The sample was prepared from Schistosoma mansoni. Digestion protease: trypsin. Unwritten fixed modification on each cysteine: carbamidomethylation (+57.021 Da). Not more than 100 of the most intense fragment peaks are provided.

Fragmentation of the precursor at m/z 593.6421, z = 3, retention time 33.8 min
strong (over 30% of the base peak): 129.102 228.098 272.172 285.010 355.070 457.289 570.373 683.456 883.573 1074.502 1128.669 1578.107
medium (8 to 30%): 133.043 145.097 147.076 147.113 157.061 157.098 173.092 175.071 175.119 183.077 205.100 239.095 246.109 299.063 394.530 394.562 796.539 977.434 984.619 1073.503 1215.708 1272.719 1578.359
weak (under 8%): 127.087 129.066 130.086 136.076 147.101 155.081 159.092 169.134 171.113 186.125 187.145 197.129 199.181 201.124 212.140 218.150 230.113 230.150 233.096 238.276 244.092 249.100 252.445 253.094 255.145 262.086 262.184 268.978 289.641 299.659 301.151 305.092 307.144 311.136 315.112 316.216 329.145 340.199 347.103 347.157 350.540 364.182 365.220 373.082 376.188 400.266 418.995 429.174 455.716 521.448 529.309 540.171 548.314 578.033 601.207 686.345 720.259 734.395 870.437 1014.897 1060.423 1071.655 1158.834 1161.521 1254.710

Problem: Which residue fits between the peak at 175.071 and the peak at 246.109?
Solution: The match is alanine (A): gap 71.038, residue mass 71.037.

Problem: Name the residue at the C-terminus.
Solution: Arginine, R.

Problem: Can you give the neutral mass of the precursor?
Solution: By the relation M = (m/z − 1.00728) × 3, M is 1777.904 Da.

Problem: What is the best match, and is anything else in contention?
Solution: SSATCGSGSTSILLGKPR
Probability correct: 99%

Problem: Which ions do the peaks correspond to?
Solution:
m/z 133.04: imm C(cam)
m/z 145.10: internal AT-CO
m/z 147.08: a2
m/z 155.08: internal AT-H2O
m/z 157.06: b2-H2O
m/z 171.11: internal LG
m/z 173.09: internal AT
m/z 175.07: b2
m/z 175.12: y1
m/z 186.13: internal GK
m/z 201.12: internal SI
m/z 228.10: b3-H2O
m/z 246.11: b3
m/z 255.15: y2-NH3
m/z 262.09: internal TC
m/z 272.17: y2
m/z 305.09: internal CGS
m/z 329.15: b4-H2O
m/z 347.16: b4
m/z 400.27: y3
m/z 457.29: y4
m/z 570.37: y5
m/z 683.46: y6
m/z 796.54: y7
m/z 883.57: y8
m/z 984.62: y9
m/z 1071.66: y10
m/z 1128.67: y11
m/z 1215.71: y12
m/z 1254.71: y13-H2O
m/z 1272.72: y13

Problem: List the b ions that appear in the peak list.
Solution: b2, b3 and b4.

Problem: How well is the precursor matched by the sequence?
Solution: With a calculated m/z of 593.6404, the error comes to +2.9 ppm.

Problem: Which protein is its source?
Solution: Peroxidase (A0A5K4F4L5), residues 888 to 905.